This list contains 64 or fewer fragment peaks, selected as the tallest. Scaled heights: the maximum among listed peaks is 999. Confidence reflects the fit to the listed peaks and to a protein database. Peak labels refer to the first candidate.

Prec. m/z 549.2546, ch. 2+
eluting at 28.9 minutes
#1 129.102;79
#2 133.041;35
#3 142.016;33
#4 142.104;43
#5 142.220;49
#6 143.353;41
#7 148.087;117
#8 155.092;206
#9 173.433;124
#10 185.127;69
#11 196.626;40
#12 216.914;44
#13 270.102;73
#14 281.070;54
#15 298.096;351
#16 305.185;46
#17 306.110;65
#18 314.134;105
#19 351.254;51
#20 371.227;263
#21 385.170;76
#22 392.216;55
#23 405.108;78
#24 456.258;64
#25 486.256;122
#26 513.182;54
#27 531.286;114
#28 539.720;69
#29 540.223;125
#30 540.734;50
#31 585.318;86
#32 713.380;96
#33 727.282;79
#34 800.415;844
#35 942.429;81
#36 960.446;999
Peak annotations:
185.127,y1 +R[+10.0083]
371.227,y3 +SV
486.256,y4 +D
585.318,y5 +V
713.380,y6 +Q
800.415,y7 +S
960.446,y8 +C[+57.0215]
298.096,b2 +HC[+57.0215]
513.182,b4 +SQ
727.282,b6 +VD
942.429,y8-H2O
270.102,a2
540.734,prec-NH3++
Proposed peptide: HC[+57.0215]SQVDSVR[+10.0083] - firm
Chemical formula: C36[13C]6H70N12[15N]4O16S | Calculated mass: 1096.4959 Da | Precursor error: -1.2 ppm | Matched intensity: 65% | Bond coverage: 7 of 8 | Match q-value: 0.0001 | Observed mass: 1096.495 Da | Order not shown by the fragments: S7-V8

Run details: The biological source of the sample is Homo sapiens. The proteins had been digested by trypsin. For these measurements the instrument was Orbitrap Fusion and fragmentation was done by HCD.